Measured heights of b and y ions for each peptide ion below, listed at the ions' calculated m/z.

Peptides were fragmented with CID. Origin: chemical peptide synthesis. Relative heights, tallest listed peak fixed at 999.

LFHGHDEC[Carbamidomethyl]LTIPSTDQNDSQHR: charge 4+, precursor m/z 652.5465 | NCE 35
418.688 30 b7++
428.857 110 y11+++
442.702 20 y7++
466.552 30 y12+++
498.703 80 b8++
500.216 20 y8++
527.268 20 y4
536.921 20 b14+++
550.739 40 y9++
555.245 130 b9++
591.272 30 y15+++
592.299 20 b5
594.255 30 y10++
605.769 170 b10++
617.949 20 b16+++
634.287 190 y16+++
642.782 999 y11++
662.311 60 b11++
699.324 100 y12++
707.326 20 b6
737.322 40 y19+++
749.848 180 y13++
756.338 20 y6
783.009 110 y20+++
806.390 70 y14++
836.369 20 b7
862.391 10 b15++
884.397 20 y7
886.405 40 y15++
996.399 10 b8
1109.483 20 b9
1217.030 10 b21++
1323.615 20 b11

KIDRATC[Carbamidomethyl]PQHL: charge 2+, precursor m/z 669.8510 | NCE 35
269.161 160 y2
357.213 40 b3
491.748 30 y8++
494.272 190 y4
513.314 30 b4
535.774 50 b9++
549.261 30 y9++
584.352 20 b5
604.304 999 b10++
605.803 240 y10++
654.303 60 y5
685.399 40 b6
755.350 140 y6
826.388 30 y7
845.430 120 b7
942.483 20 b8
982.489 70 y8
1070.541 280 b9
1097.516 30 y9

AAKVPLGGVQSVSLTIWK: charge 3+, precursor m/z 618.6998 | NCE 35
271.176 30 b3
333.192 190 y2
347.716 30 b8++
370.245 110 b4
397.250 190 b9++
423.758 50 y7++
446.276 170 y3
461.279 340 b10++
467.298 40 b5
504.795 360 b11++
531.303 410 y9++
547.324 340 y4
554.330 749 b12++
580.382 80 b6
597.846 200 b13++
609.348 90 y11++
637.403 60 b7
637.859 30 y12++
654.388 370 b14++
660.408 210 y5
694.425 250 b8
704.912 260 b15++
742.927 200 y14++
747.440 999 y6
761.454 350 b16++
792.461 80 y15++
793.493 350 b9
846.508 320 y7
854.493 340 b17++
856.509 70 y16++
921.552 50 b10
933.540 440 y8
1008.584 30 b11
1061.599 190 y9

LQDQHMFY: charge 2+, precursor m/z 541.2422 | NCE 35
182.081 316 y1
242.150 366 b2
311.651 67 b5++
329.150 300 y2
357.177 100 b3
363.157 33 y5++
377.171 67 b6++
450.705 816 b7++
460.190 117 y3
484.700 133 y7++
485.235 83 b4
597.249 83 y4
622.294 150 b5
725.308 133 y5
753.335 599 b6
840.334 999 y6
900.403 799 b7
968.393 67 y7

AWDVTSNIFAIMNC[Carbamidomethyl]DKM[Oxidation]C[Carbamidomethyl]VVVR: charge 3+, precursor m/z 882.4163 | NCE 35
258.124 20 b2
373.256 90 y3
454.246 20 y7++
472.324 60 y4
573.267 30 b5
632.355 10 y5
648.797 40 y10++
660.299 20 b6
714.317 110 y11++
770.859 60 y12++
774.342 20 b7
779.390 40 y6
806.377 70 y13++
907.485 10 y7
933.929 10 b16++
936.454 50 y15++
993.475 110 y16++
1007.447 20 b17++
1022.512 20 y8
1034.494 50 b9
1036.991 330 y17++
1087.515 809 y18++
1105.531 40 b10
1137.049 300 y19++
1182.543 10 y9
1186.531 60 b20++
1194.563 999 y20++
1218.615 20 b11
1236.065 40 b21++
1287.602 20 y21++
1349.656 20 b12

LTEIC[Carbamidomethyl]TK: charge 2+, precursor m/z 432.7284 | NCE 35
147.113 20 y1
215.139 320 b2
248.160 10 y2
344.182 40 b3
376.186 40 y6++
408.191 70 y3
457.266 20 b4
521.275 180 y4
650.318 999 y5
751.365 180 y6